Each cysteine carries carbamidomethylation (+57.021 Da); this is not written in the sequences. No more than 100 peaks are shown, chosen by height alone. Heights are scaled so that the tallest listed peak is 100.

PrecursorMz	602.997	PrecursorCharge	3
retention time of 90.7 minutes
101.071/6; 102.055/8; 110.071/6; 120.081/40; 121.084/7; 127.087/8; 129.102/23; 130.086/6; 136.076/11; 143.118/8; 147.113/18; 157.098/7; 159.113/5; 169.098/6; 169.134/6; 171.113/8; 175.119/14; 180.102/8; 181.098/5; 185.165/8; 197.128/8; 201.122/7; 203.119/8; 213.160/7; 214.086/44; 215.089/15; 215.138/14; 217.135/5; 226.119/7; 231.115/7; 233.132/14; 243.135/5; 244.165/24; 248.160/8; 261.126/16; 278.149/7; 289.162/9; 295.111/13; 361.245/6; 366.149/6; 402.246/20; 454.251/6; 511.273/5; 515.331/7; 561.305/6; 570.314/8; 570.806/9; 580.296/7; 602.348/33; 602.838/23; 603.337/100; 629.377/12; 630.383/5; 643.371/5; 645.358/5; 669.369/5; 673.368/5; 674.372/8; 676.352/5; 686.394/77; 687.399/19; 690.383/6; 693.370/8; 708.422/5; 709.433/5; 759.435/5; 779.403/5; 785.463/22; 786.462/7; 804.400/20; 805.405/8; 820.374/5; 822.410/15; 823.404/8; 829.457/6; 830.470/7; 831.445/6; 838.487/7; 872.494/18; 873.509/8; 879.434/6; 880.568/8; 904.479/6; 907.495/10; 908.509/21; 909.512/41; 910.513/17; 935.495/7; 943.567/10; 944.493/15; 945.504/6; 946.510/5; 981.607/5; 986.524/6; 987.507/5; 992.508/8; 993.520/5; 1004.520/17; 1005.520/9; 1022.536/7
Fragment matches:
| m/z | ion |
|---|---|
| 175.119 | y1 +R |
| 289.162 | y2 +N |
| 402.246 | y3 +I |
| 515.331 | y4 +L |
| 629.377 | y5 +N |
| 686.394 | y6 +G |
| 785.463 | y7 +V |
| 872.494 | y8 +S |
| 243.135 | b2 +EL |
| 822.410 | b8 |
| 935.495 | b9 +L |
| 1022.536 | b10 +S |
| 561.305 | b11++ +V |
| 669.369 | y6-NH3 |
| 830.470 | y16-H2O++ |
| 804.400 | b8-H2O |
| 1004.520 | b10-H2O |
| 102.055 | a1 |
| 215.138 | a2 |
| 907.495 | a9 |
| 101.071 | imm Q |
| 110.071 | imm H |
| 630.383 | y5 iso1 |
| 687.399 | y6 iso1 |
| 786.462 | y7 iso1 |
| 805.405 | b8-H2O iso1 |
| 1005.520 | b10-H2O iso1 |
Suggested sequence: ELSLHGGQLSVGNLINR (0.99)
Modified residues: none
Molecular formula: C77H131N25O25
Matched intensity: 30%
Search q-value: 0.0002
From protein: Polymerase beta nucleotidyltransferase domain-containing protein (RL1094, Q1MKB5)

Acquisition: The proteins had been digested by trypsin. The measurements used Orbitrap Exploris 480 as the mass spectrometer and HCD for fragmentation.